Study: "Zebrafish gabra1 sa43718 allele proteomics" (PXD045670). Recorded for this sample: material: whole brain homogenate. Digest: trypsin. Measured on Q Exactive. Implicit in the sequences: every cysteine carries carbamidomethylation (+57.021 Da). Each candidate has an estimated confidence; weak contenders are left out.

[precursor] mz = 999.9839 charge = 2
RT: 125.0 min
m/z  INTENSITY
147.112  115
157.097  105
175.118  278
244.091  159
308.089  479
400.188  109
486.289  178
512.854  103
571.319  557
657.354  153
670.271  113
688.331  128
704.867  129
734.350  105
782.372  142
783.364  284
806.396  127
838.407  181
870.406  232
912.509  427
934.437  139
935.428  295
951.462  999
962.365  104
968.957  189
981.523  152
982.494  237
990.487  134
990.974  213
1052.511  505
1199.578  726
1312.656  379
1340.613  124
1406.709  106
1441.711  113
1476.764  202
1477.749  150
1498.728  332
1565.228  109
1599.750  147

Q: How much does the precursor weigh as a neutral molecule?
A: First m/z − 1.00728, then × 2: 1997.953 Da.

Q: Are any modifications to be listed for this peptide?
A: Nope.

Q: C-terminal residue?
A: R = arginine.

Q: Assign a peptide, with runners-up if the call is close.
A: SPTNTGELFTPAHEENVR
Probability: 99%
Not ruled out: nothing close

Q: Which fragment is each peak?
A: 951.462 = y8 | 1199.578 = y10 | 1052.511 = y9 | 1312.656 = y11 | 1498.728 = y13 | 783.364 = y6 | 175.118 = y1 | 990.974 = precursor-H2O++ | 244.091 = int. EN | 1599.750 = y14 | 782.372 = b8-H2O | 934.437 = y8-NH3 | 1441.711 = y12 | 670.271 = b7-NH3 | 400.188 = b4 | 157.097 = a2

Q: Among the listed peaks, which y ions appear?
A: y1, y6, y8, y9, y10, y11, y12, y13 and y14.

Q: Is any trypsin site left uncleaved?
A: No missed cleavages.

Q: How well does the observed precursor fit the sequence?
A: The m/z should be 999.9794 in theory, so the error is +4.5 ppm.

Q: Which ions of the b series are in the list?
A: b4.